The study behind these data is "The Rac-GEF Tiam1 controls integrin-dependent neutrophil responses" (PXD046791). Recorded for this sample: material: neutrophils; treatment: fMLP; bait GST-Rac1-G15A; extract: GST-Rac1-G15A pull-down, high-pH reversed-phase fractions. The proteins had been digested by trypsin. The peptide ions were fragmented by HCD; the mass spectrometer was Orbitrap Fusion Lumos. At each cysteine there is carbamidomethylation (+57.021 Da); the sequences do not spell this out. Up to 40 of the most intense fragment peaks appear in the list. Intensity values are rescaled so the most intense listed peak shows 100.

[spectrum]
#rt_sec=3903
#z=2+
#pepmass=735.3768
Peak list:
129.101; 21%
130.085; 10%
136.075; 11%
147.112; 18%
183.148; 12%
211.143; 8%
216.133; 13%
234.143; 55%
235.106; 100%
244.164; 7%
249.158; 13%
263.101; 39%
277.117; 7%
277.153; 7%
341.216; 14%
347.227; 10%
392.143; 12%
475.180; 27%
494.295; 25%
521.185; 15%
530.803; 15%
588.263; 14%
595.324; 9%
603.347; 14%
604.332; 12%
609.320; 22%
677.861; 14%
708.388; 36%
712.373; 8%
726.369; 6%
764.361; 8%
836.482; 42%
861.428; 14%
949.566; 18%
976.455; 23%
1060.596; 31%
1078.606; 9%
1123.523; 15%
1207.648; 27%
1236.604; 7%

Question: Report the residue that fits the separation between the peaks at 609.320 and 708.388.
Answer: That is a gap of 99.068, so it matches valine (V) (residue mass 99.068).

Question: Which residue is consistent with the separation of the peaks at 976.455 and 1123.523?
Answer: Observed 147.068, residue mass 147.068, matched to phenylalanine (F).

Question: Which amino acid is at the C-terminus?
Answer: Lysine (K).

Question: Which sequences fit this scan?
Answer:
* DFET[Formyl]LKVDFLSK: 90%

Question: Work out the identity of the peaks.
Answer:
* 147.112 = y1
* 234.143 = y2
* 347.227 = y3
* 494.295 = y4
* 609.320 = y5
* 708.388 = y6
* 836.482 = y7
* 949.566 = y8
* 1078.606 = y9
* 1207.648 = y10
* 604.332 = y10++
* 677.861 = y11++
* 263.101 = b2
* 392.143 = b3
* 521.185 = b4
* 861.428 = b7
* 976.455 = b8
* 1123.523 = b9
* 1236.604 = b10
* 129.101 = y1-H2O
* 130.085 = y1-NH3
* 216.133 = y2-H2O
* 1060.596 = y9-H2O
* 530.803 = y9-H2O++
* 595.324 = y10-H2O++
* 235.106 = a2
* 726.369 = precursor-H2O++
* 277.117 = int(FE)

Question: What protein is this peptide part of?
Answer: Glutathione S-transferase class-mu 26 kDa isozyme (P08515, Schistosoma japonicum), residues 114 to 125.

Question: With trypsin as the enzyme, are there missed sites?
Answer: The peptide has 1, after K6.

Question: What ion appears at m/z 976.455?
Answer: The peak at m/z 976.455 is assigned to b8, which represents the first 8 residues (DFETLKVD), charge 1+.